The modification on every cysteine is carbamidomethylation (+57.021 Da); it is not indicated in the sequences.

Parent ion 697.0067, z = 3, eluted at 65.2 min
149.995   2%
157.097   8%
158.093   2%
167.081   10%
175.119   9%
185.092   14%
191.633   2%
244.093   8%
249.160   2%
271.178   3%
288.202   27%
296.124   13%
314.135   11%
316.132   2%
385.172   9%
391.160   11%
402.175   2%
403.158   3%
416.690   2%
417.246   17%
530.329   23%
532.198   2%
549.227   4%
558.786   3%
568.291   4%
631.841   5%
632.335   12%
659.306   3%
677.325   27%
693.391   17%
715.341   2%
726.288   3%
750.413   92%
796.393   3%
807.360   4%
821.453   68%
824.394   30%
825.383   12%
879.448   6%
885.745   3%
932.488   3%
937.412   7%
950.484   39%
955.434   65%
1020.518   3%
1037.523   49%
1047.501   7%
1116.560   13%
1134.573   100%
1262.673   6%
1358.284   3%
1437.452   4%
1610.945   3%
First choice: KTGFNEFMPSEAGYLELR (confidence 0.99)
Modified residues: none
Theoretical neutral mass: 2087.9986 Da
Precursor mass error: -0.2 ppm
From protein: P-loop containing nucleoside triphosphate hydrolase protein (SMACR_08099, A0A8S8ZKT5)
Observed mass: 2087.998 Da
Ions assigned: {"157.097": "PS-CO internal", "158.093": "y1-NH3", "167.081": "PS-H2O internal", "175.119": "y1", "185.092": "PS internal", "244.093": "NE internal", "271.178": "y2-NH3", "288.202": "y2", "296.124": "PSE-H2O internal", "314.135": "PSE internal", "316.132": "MPS internal", "385.172": "PSEA internal", "391.160": "FNE internal", "417.246": "y3", "530.329": "y4", "558.786": "y10-H2O^2", "677.325": "b6", "693.391": "y5", "750.413": "y6", "796.393": "a7", "807.360": "b7-NH3", "821.453": "y7", "824.394": "b7", "932.488": "y8-H2O", "950.484": "y8", "955.434": "b8", "1037.523": "y9", "1116.560": "y10-H2O", "1134.573": "y10"}

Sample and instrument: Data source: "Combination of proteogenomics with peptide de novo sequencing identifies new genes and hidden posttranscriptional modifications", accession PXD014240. organism=Sordaria macrospora. The sample: strain: R19027 (wild type); genotype: wild type; genome: PRJNA391581; material: mycelium; time: 7 days; medium: BMM liquid medium; method: trypsin digestion, pH 8. Enzymatic digestion was performed using trypsin.